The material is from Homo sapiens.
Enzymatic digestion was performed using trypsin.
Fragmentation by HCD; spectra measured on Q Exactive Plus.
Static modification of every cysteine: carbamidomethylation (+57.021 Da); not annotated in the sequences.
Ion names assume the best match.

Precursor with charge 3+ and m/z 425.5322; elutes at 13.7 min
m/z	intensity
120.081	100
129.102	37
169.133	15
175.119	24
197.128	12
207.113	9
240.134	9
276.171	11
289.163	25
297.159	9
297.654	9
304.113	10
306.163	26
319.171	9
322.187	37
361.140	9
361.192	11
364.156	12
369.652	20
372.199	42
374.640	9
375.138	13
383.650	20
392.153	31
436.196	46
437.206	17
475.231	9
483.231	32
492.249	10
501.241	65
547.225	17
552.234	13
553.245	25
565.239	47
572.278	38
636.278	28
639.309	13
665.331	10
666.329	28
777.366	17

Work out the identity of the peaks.
175.119 = y1 +R, 289.163 = y2 +N, 436.196 = y3 +M[Oxidation], 565.239 = y4 +E, 636.278 = y5 +A, 276.171 = b2 +FK, 492.249 = b4 +ES, 639.309 = b5 +F, 372.199 = y3-CH4SO, 501.241 = y4-CH4SO, 547.225 = y4-H2O, 572.278 = y5-CH4SO, 120.081 = F immonium

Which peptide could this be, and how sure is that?
#1 FKESFAEM[Oxidation]NR (0.99)

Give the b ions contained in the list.
b2, b4 and b5.

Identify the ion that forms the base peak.
The ion F immonium gives the peak at m/z 120.081; it corresponds to the immonium ion of phenylalanine.

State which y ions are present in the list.
y1, y2, y3, y4 and y5.